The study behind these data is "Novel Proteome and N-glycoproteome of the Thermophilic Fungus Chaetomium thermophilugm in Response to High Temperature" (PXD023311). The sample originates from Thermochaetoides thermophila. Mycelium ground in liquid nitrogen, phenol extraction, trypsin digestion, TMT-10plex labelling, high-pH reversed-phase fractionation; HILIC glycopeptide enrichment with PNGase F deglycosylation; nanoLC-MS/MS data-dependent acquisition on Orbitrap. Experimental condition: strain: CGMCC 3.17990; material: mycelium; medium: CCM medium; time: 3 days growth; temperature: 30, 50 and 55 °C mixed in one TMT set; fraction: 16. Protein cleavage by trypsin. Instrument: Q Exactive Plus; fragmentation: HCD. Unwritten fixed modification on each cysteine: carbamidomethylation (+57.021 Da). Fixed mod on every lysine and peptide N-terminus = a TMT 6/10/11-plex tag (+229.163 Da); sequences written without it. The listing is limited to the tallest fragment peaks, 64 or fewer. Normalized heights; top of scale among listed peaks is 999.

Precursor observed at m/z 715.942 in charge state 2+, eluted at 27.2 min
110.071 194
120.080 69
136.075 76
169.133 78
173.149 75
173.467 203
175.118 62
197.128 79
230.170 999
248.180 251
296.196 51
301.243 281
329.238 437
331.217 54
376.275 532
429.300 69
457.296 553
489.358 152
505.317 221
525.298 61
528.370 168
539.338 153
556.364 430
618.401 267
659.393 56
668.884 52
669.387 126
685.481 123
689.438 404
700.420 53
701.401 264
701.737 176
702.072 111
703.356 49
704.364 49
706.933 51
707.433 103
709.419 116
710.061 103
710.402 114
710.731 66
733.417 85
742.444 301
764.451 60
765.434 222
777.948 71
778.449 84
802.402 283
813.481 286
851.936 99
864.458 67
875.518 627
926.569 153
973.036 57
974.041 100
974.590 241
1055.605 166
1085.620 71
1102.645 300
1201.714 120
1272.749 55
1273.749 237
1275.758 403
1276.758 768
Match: VQVWALEK (prob. 99%)
Modified residues: only the fixed ones; Molecular formula: C62[13C]8H113N13[15N]2O16; Bond coverage: 7 of 7; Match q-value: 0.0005; Protein: Protein arginine N-methyltransferase (CTHT_0005770, G0RY83)
Fragment matches: 230.170 cleaved tag, 301.243 a1, 329.238 b1, 376.275 y1, 429.300 a2, 457.296 b2, 505.317 y2, 528.370 a3, 539.338 b3-NH3, 556.364 b3, 618.401 y3, 689.438 y4, 706.933 p-H2O++, 707.433 p-NH3++, 742.444 b4, 813.481 b5, 875.518 y5, 926.569 b6, 974.590 y6, 1055.605 b7, 1085.620 y7-NH3, 1102.645 y7